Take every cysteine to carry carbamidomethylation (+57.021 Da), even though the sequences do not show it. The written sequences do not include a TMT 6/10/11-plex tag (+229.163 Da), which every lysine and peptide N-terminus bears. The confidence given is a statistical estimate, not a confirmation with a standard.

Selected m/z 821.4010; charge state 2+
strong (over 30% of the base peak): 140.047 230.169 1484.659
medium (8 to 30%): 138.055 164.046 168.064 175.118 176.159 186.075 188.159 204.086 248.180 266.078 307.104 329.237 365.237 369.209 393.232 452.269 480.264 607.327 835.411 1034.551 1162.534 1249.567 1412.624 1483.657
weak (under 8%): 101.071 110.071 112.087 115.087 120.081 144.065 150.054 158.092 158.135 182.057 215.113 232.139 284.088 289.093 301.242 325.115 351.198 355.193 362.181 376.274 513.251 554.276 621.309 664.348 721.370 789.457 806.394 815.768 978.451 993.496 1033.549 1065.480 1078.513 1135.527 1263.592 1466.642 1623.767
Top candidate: YSPSGNWGGQFGR (secure, 99%)
PTMs: only the fixed ones
Chemical formula: C71[13C]4H105N20[15N]O21
Calculated mass: 1640.7898 Da
Mass error: -1.5 ppm
Intensity explained: 43%
Bonds covered: 12 of 12
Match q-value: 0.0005
Protein: SCP domain-containing protein (NEMVEDRAFT_v1g207413, A7S661)
Residues: 151-163
Precursor neutral mass: 1640.787 Da
Peak labels: tag ion 230.169 | b_1 393.232 | y_11 1162.534 | y_12 1249.567 | b_2 480.264 | a_1 365.237 | y_1 175.118 | b_6 835.411 | a_2 452.269 | imm F 120.081 | y_1-NH3 158.092 | y_6 621.309 | y_3-NH3 362.181 | y_10 1065.480 | imm R-NH3 112.087 | y_9 978.451 | b_8 1078.513 | y_2-NH3 215.113 | b_10 1263.592 | imm Q 101.071 | b_4 664.348 | b_9 1135.527 | y_2 232.139 | b_5 721.370

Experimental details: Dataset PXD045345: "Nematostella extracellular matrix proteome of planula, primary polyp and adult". Species sampled: Nematostella vectensis. Sample details: material: decellularized mesoglea (extracellular matrix). Enzyme used for proteolysis: trypsin. Instrument | Q Exactive.